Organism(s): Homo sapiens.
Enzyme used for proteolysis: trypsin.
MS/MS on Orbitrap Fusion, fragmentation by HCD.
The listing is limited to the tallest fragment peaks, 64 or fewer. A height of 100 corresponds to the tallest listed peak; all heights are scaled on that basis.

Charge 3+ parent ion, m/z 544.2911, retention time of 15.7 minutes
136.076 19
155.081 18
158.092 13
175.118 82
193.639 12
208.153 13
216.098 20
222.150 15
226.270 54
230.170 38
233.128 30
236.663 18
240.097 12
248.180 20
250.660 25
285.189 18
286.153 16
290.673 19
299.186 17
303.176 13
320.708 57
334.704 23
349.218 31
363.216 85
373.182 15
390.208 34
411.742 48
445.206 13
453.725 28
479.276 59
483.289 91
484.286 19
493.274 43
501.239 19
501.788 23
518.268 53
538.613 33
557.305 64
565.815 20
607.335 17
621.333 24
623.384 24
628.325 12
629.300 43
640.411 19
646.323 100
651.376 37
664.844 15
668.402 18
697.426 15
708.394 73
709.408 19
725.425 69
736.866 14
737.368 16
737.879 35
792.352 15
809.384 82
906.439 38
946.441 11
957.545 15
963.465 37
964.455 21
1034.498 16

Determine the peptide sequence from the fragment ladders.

A neutral mass of 1629.851 Da follows from the precursor at m/z 544.2911 with charge 3+.

Beginning at water plus a proton (19.018), read the y ions from the C-terminus:
y1 175.118: +156.100 = R
y2 303.176: +128.058 = Q
y3 390.208: +87.032 = S
y4 518.268: +128.060 = Q
y5 646.323: +128.055 = Q
y6 809.384: +163.061 = Y
y7 906.439: +97.055 = P
y8 963.465: +57.026 = G
y9 1034.498: +71.033 = A
From the final y ion to the full peptide (MH+): 596.36 = a gap that this step does not resolve

b fragments, read from the N-terminus, starting with one proton (1.007):
b? 668.402: +667.395 = a gap that this step does not resolve
b? 725.425: +57.023 = G

Reading, N- to C-terminus: [596.36]AGPYQQSQR (unresolved stretches are given as masses).

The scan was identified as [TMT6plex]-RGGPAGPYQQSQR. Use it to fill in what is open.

596.36: [TMT6plex]-RGGP, 596.360 by calculation
The peptide's calculated mass is 1629.854 Da.

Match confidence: 0.99
Fragment matches:
y1	175.118
y2	303.176
y3	390.208
y4	518.268
y5	646.323
y6	809.384
y7	906.439
y7^2	453.725
y8	963.465
y9	1034.498
b1^2	193.639
b2^2	222.150
b3^2	250.660
b4^2	299.186
b5	668.402
b5^2	334.704
b6	725.425
b6^2	363.216
b7^2	411.742
b8^2	493.274
b9^2	557.305
b10^2	621.333
b11^2	664.844
y1-NH3	158.092
y2-NH3	286.153
y3-NH3	373.182
y4-NH3	501.239
y5-NH3	629.300
y6-NH3	792.352
y7-NH3^2	445.206
y8-NH3	946.441
b3-NH3	483.289
b4-NH3^2	290.673
b5-NH3	651.376
b6-NH3	708.394
a5	640.411
a6	697.426
prec-NH3^3	538.613
int GP	155.081
int QS	216.098
immonium Y	136.076
whole tag	230.170